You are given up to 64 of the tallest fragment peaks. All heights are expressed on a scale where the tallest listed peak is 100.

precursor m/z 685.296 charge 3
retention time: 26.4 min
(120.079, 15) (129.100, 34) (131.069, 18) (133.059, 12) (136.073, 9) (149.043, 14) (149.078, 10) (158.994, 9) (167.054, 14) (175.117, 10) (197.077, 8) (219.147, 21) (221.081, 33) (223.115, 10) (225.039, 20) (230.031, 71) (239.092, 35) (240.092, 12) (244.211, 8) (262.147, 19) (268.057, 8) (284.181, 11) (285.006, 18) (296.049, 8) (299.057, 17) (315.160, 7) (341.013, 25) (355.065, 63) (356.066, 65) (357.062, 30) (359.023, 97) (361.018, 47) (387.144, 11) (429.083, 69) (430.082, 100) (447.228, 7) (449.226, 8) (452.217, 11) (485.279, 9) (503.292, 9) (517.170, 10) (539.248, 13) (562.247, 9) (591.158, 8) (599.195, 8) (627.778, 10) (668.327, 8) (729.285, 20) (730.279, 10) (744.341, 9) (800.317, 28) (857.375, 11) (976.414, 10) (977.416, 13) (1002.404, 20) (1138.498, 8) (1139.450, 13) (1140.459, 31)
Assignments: 1140.459 -> y(11)-NH3, 800.317 -> b(7), 729.285 -> b(6), 120.079 -> imm. F, 1139.450 -> y(11)-H2O, 539.248 -> y(5), 857.375 -> y(8), 452.217 -> y(4), 175.117 -> y(1), 627.778 -> y(12)^2+, 136.073 -> imm. Y
Assignment: DNRNNDAPGNENGFSGGYR
Chance of being right: 0.90
Modified residues: none; Formula: C82H120N30O33; Calculated monoisotopic mass: 2052.8634 Da; Protein match: RGG repeats nuclear RNA binding protein C (RGGC, Q9LVT8); Taxon: Arabidopsis thaliana; Observed mass: 2052.866 Da

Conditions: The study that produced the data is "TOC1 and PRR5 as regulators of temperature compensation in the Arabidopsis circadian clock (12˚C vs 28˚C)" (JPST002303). The biological material was derived from Arabidopsis thaliana. Proteolysis was carried out with trypsin. Instrument and fragmentation method: Orbitrap Exploris 480, HCD.